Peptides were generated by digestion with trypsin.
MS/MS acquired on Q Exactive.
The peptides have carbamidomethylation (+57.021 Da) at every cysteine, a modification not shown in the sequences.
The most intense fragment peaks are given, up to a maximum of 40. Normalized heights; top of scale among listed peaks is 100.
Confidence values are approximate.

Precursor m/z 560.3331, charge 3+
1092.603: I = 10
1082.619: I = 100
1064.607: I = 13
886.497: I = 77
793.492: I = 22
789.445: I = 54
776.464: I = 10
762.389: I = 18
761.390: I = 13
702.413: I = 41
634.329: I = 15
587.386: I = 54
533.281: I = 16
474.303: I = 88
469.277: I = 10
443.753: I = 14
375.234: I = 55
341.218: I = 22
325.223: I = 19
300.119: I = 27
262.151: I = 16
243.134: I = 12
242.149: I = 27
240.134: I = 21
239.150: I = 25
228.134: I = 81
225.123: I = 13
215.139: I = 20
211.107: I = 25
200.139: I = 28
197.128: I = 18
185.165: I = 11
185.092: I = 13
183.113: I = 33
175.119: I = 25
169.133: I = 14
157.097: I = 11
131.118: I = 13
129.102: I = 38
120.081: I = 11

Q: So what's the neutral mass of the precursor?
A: A neutral mass of 1677.977 Da follows from (m/z − 1.00728) × 3.

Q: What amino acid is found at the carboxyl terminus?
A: That is arginine (R).

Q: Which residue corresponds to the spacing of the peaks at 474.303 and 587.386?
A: The gap amounts to 113.083; the matching residue is leucine or isoleucine (L/I) at residue mass 113.084.

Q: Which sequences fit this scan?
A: LNLQKPVPSDIVISR
Conf.: 99%

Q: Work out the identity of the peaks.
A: 1082.619 [y10]; 474.303 [y4]; 228.134 [b2]; 886.497 [y8]; 375.234 [y3]; 789.445 [y7]; 587.386 [y5]; 702.413 [y6]; 200.139 [a2]; 300.119 [internal PSD]; 242.149 [internal LQ]; 175.119 [y1]; 211.107 [b2-NH3]; 341.218 [b3]; 793.492 [b7]; 325.223 [internal KPV]; 197.128 [internal PV]; 262.151 [y2]; 443.753 [y8²⁺]; 169.133 [internal PV-CO]; 185.092 [internal PS]; 1064.607 [y10-H2O]; 157.097 [internal PS-CO]; 469.277 [b4]; 1092.603 [b10]; 776.464 [b7-NH3]

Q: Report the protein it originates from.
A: C-1-tetrahydrofolate synthase, cytoplasmic (A0A8C4EHT1), residues 347 to 361 (not unique: other genes encoding it, 8).

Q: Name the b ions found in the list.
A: b2, b3, b4, b7 and b10.

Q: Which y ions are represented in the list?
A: y1, y2, y3, y4, y5, y6, y7, y8 and y10.

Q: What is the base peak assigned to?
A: The signal at m/z 1082.619 corresponds to y10, namely the last 10 residues (PVPSDIVISR), charge 1+.